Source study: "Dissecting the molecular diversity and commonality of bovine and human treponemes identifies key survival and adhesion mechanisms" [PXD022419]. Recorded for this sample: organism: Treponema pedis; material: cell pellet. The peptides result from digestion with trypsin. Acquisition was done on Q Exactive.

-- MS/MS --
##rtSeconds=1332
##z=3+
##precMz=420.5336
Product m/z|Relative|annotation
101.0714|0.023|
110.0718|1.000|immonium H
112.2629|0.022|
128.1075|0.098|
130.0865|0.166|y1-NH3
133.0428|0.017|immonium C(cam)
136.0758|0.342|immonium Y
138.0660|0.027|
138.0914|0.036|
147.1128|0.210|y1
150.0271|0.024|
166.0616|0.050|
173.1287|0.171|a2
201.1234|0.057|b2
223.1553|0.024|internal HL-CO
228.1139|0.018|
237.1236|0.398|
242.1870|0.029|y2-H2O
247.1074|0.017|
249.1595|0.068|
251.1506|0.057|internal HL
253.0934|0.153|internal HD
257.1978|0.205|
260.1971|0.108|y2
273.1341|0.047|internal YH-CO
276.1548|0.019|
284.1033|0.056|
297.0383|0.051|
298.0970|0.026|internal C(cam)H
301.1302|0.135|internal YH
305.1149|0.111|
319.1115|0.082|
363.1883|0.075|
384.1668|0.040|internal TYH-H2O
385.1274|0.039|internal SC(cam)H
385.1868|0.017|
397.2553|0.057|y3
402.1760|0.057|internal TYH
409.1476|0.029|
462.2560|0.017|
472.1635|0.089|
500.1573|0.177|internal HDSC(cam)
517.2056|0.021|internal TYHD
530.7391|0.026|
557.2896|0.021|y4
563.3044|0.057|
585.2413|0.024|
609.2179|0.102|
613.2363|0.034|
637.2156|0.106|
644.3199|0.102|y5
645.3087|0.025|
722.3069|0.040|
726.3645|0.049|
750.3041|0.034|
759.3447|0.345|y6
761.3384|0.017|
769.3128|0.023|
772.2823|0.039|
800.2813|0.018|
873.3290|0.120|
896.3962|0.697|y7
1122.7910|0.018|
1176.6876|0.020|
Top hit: VTYHDSC(cam)HLK
Match confidence: 99%
Alternatives: -
PTMs: carbamidomethylation on C7; Chemical formula: C54H82N16O17S; Calculated mass: 1258.5765 Da; Precursor error: +2.0 ppm; Explained intensity: 64%; Cleavages seen: 8 of 9; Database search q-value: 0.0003